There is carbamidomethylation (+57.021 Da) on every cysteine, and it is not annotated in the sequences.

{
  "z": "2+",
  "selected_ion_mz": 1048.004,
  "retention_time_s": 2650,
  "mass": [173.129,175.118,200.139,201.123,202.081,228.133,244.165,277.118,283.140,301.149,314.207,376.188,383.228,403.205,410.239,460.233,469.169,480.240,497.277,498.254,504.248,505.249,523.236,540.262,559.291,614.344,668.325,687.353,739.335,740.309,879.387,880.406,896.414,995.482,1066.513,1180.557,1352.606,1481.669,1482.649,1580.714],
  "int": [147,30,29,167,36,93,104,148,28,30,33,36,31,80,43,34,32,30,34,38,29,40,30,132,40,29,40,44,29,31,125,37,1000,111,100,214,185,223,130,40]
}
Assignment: SLLSNVEGDNAVPMQHNNR (0.99)
Formula: C85H139N29O31S; Monoisotopic mass: 2093.9912 Da; Intensity explained: 76%; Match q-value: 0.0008; Protein: Carbonic anhydrase 1 (CA1, P00915); Location: 229-247
Fragment assignments: 173.129 a2 | 175.118 y1 | 201.123 b2 | 202.081 SN internal | 283.140 SNV-H2O internal | 301.149 SNV internal | 314.207 b3 | 383.228 b4-H2O | 403.205 y3 | 497.277 b5-H2O | 498.254 b5-NH3 | 523.236 y4-NH3 | 540.262 y4 | 614.344 b6 | 668.325 y5 | 879.387 y7-NH3 | 896.414 y7 | 995.482 y8 | 1066.513 y9 | 1180.557 y10 | 1352.606 y12 | 1481.669 y13 | 1580.714 y14

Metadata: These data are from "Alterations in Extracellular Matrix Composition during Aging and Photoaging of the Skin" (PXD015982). The sample material stems from Homo sapiens. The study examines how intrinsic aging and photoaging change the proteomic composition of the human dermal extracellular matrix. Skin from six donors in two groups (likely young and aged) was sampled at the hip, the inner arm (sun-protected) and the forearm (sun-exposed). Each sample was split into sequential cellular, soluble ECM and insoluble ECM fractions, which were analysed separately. Sample conditions: material: skin, inner arm (sun-protected); extract: cellular fraction (NaCl/CHAPS). Digestion of the proteins employed trypsin. Which instrument? LTQ Orbitrap Velos.